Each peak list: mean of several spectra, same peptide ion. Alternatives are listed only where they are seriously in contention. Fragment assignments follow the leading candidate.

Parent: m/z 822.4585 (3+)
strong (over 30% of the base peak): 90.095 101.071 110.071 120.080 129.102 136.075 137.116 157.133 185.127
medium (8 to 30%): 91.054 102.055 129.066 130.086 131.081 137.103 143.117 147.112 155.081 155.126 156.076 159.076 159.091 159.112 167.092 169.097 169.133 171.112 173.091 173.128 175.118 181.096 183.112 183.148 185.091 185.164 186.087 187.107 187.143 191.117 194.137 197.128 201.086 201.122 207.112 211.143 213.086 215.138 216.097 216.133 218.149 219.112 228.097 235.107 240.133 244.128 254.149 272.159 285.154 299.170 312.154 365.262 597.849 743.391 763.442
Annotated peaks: 147.112 [y1], 218.149 [y2], 185.127 [b2], 743.391 [b7], 129.102 [y1-H2O], 130.086 [y1-NH3], 201.122 [y2-NH3], 157.133 [a2], 272.159 [a3], 101.071 [Imm-Q]
Candidates:
* AIDDSKIPDVILIDGGKGQLAQAK (low, 60%)
* something else (low, 40%)

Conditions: The sample was sourced from Escherichia coli. Peptides were fragmented with HCD.